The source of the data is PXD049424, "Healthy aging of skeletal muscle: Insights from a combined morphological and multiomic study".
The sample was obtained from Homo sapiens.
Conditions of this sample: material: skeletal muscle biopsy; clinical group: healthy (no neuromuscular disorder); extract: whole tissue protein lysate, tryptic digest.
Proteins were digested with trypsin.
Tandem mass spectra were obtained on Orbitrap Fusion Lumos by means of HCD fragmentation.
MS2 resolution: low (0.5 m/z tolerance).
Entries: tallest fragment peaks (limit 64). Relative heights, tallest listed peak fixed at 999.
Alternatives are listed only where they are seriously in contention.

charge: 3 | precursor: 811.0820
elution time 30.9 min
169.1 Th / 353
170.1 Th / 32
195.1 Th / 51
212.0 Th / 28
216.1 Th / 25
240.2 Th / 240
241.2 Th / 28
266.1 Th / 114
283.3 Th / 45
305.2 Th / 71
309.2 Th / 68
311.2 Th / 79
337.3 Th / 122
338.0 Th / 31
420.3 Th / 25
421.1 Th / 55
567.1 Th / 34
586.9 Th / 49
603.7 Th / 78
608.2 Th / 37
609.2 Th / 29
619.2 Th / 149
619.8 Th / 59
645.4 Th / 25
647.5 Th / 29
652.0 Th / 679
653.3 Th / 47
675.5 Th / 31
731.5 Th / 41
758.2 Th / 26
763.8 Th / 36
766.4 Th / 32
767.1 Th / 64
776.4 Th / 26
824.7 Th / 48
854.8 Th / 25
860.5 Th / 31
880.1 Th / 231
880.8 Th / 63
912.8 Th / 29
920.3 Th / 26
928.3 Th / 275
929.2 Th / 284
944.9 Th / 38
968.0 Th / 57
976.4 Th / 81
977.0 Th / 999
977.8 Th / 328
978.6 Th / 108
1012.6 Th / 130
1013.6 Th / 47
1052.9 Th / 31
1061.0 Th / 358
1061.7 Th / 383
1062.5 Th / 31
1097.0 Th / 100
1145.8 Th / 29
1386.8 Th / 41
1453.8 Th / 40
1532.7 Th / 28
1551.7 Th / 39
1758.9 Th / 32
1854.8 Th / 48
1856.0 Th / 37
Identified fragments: 216.1 (y2-H2O), 240.2 (b3), 283.3 (a4), 305.2 (y3), 311.2 (b4), 337.3 (b8++), 420.3 (y4), 652.0 (y17+++), 675.5 (y18+++), 767.1 (y13++), 880.1 (y15++), 928.3 (y16++), 968.0 (y17-H2O++), 977.0 (y17++), 978.6 (b11-H2O), 1012.6 (y18++), 1061.0 (y19++), 1097.0 (y20++), 1532.7 (y13), 1758.9 (y15)
Peptide call: AAPAPAPPPEPER[Deamidated]PKEVEFDASK
Est. probability: 0.70
Alternatives: n/a